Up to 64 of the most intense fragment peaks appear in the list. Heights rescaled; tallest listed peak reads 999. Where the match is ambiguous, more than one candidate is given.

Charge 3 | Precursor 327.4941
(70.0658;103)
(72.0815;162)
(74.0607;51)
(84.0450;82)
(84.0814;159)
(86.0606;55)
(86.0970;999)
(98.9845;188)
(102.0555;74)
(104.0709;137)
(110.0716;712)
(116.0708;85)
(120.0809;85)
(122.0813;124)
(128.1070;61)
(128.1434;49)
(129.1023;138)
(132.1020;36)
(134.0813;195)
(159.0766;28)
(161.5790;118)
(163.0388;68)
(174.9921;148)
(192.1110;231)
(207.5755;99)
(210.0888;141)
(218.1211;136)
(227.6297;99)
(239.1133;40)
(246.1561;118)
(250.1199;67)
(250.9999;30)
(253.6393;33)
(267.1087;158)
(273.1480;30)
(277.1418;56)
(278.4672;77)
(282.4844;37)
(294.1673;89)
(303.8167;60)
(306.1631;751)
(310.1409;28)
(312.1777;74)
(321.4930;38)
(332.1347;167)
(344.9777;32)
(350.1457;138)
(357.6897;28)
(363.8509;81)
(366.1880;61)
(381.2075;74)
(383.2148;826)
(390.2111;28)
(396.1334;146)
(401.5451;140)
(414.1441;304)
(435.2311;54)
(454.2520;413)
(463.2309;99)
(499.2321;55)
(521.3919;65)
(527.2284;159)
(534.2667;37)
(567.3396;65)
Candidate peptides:
1. HEM[+15.9949]LAHRA	90%
Formula: C40H65N15O12S
Calculated monoisotopic mass: 979.4658 Da
Mass error: -5.4 ppm
Intensity explained: 63%
Bonds covered: 5 of 7
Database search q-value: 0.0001
Source protein: Influenza virus NS1A-binding protein (IVNS1ABP, Q9Y6Y0)
Measured neutral mass: 979.460 Da
Explained peaks: 84.05: imm(E-H2O) | 86.10: imm(L/I) | 102.06: imm(E) | 110.07: imm(H) | 192.11: y3++ | 207.58: b3++ | 227.63: y4++ | 239.11: a2 | 246.16: y2 | 267.11: b2 | 294.17: internal-HR | 306.16: p-CH4SO+++ | 321.49: p-H2O+++ | 350.15: b3-CH4SO | 357.69: y6++ | 366.19: y3-NH3 | 383.21: y3 | 396.13: b3-H2O | 414.14: b3 | 454.25: y4 | 463.23: b4-CH4SO | 499.23: a4 | 527.23: b4 | 534.27: b5-CH4SO | 567.34: y5

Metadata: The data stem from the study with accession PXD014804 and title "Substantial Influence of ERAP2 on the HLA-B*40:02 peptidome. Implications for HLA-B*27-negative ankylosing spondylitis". The origin of the sample is Homo sapiens. These peptides were analyzed without prior protease digestion. Tandem mass spectra were obtained on Q Exactive by means of HCD fragmentation.